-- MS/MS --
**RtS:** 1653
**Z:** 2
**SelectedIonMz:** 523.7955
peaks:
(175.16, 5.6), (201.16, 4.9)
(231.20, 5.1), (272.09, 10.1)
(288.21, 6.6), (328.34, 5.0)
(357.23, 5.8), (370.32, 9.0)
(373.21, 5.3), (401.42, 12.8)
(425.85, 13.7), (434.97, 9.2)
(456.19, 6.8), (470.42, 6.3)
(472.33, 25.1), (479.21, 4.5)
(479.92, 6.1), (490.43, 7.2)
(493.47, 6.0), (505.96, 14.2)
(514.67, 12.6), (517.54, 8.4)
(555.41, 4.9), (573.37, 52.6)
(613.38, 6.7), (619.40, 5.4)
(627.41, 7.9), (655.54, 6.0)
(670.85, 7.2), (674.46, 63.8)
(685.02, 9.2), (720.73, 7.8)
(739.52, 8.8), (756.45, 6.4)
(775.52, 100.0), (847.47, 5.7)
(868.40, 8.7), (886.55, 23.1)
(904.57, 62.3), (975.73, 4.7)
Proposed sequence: AAETTTALLR
How sure: confident
PTMs: none
Molecular formula: C44H79N13O16
Calculated monoisotopic mass: 1045.5768 Da
Mass error: -0.3 ppm
Intensity explained: 67%
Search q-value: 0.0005
Observed mass: 1045.576 Da
Residues whose order the peaks leave open: none
Peak identities:
* 175.16 = y(1)
* 272.09 = b(3)
* 288.21 = y(2)
* 373.21 = b(4)
* 401.42 = y(3)
* 456.19 = b(5)-H2O
* 472.33 = y(4)
* 514.67 = p-H2O²⁺
* 555.41 = y(5)-H2O
* 573.37 = y(5)
* 674.46 = y(6)
* 775.52 = y(7)
* 886.55 = y(8)-H2O
* 904.57 = y(8)

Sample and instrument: The sample: run type: fraction series; organism: Candidatus Nanohaloarchaeum antarcticus with Halorubrum lacusprofundi (enrichment co-culture); material: cells (whole cell protein extract); extract: SDS-PAGE gel slice, in-gel trypsin digest; fraction: gel slice below 52 kDa. Proteins were subjected to digestion with trypsin. Instrument for these spectra: Orbitrap Fusion Lumos. Expect fragment mass errors of up to 0.5 m/z.